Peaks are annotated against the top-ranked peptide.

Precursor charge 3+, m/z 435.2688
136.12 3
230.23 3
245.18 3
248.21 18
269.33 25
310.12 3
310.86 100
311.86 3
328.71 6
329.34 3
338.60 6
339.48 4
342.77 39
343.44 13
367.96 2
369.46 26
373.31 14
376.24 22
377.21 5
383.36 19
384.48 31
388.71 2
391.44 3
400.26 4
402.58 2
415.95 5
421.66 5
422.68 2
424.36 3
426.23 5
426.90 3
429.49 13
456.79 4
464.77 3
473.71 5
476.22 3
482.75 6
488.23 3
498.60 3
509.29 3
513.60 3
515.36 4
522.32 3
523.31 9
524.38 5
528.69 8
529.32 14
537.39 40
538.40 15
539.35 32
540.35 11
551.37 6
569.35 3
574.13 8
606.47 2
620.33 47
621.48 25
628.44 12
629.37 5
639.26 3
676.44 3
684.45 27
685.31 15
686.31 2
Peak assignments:
y1	376.24
y2	523.31
y3	620.33
y3(2+)	310.86
y4(2+)	384.48
y6(2+)	488.23
b2	400.26
b3	537.39
b3(2+)	269.33
b4	684.45
b4(2+)	342.77
b6(2+)	464.77
a3	509.29
p-H2O(3+)	429.49
y1+i	377.21
b3+i	538.40
y3+i	621.48
b4+i	685.31
ID: [+229.1629]-VAHFPFK[+229.1629] (very strong, 99%)
Modified residues: a TMT 6/10/11-plex tag on the N-terminus and a TMT 6/10/11-plex tag on K7 | Cleavages seen: 6 of 6 | Organism: Homo sapiens | Termini: one end was not made by the enzyme

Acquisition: Sample from Homo sapiens. Sample details: material: bronchoalveolar lavage fluid supernatant; mixed groups: active TB pretreatment and end of treatment in one TMT set; extract: albumin and IgG depleted, C18 StageTip fractionated peptides; fraction: fraction 9. Cleaved with trypsin. Spectra were recorded on Orbitrap Fusion Lumos using CID fragmentation. The fragment scans are low resolution (about ±0.5 m/z).